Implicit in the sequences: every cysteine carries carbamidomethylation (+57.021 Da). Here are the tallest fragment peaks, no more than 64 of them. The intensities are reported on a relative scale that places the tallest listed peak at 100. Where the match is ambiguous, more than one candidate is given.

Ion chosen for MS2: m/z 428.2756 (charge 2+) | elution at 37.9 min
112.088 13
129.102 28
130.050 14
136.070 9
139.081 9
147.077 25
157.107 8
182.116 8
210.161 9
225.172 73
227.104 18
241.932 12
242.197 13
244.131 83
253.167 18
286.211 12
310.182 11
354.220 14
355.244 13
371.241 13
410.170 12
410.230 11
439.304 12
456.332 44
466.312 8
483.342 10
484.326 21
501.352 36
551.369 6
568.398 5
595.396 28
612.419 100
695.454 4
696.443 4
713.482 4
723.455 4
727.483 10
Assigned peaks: y1 at 147.077, y2 at 244.131, b3 at 371.241, b4 at 484.326, b5 at 612.419, b6++ at 355.244, y1-NH3 at 130.050, y2-NH3 at 227.104, b2-NH3 at 253.167, b3-NH3 at 354.220, b4-H2O at 466.312, b5-NH3 at 595.396, a2 at 242.197, a4 at 456.332, immonium R-NH3 at 112.088
Call: RITIKPQ
Est. probability: 95%
Runners-up: none
PTMs: none; Calculated mass: 854.5338 Da; Mass error: +3.3 ppm; Share of listed intensity explained: 59%; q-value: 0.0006; Termini: one end was not made by the enzyme

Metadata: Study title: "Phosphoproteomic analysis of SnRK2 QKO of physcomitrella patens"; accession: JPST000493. The sample: organism: Physcomitrella patens. enzyme=trypsin. The experiment used TripleTOF 5600 as its mass spectrometer.